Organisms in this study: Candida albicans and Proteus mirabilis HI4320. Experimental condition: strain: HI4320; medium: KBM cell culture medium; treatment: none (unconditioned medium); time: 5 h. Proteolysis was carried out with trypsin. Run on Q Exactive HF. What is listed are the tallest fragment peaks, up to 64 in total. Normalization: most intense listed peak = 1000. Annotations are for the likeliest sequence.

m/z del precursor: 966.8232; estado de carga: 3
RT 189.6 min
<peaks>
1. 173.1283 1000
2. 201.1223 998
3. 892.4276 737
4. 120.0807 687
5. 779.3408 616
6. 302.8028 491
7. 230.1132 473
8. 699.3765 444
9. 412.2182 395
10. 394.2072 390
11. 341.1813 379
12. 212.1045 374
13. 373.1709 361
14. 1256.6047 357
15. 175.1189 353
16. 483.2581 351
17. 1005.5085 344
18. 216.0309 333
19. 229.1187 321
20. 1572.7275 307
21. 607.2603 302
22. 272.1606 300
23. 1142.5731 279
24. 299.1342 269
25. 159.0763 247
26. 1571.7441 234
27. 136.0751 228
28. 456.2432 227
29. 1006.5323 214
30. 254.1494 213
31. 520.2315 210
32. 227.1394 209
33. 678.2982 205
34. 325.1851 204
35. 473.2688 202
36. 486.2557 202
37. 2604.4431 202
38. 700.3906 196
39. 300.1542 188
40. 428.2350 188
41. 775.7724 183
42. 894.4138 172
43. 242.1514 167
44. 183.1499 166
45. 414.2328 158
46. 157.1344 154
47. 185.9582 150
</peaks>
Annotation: y1+ 175.1189, y5+ 520.2315, y6+ 607.2603, y7+ 678.2982, y8+ 779.3408, y9+ 892.4276, y10+ 1005.5085, y11+ 1142.5731, y12+ 1256.6047, y15+ 1571.7441, b2+ 201.1223, b3+ 272.1606, b3-H2O+ 254.1494, b4-H2O+ 341.1813, b5-H2O+ 412.2182, b6-H2O+ 483.2581, a2+ 173.1283, int. AS 159.0763, int. ASA-H2O 212.1045, int. ID 229.1187, int. ASA 230.1132, int. AID 300.1542, int. ISDG 373.1709
Putative IDs: {"SLASAAIDISDGLISDLNHILTASGC[Carbamidomethyl]GAR": 0.90}
Elemental formula: C121H204N36O44S; Mass error: -2.6 ppm; Share of listed intensity explained: 60%; Cleavages seen: 12 of 28; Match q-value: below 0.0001; Taxon: Proteus mirabilis; Residues whose order the peaks leave open: S1-L2, S4-I14, S15-L17, G25-A28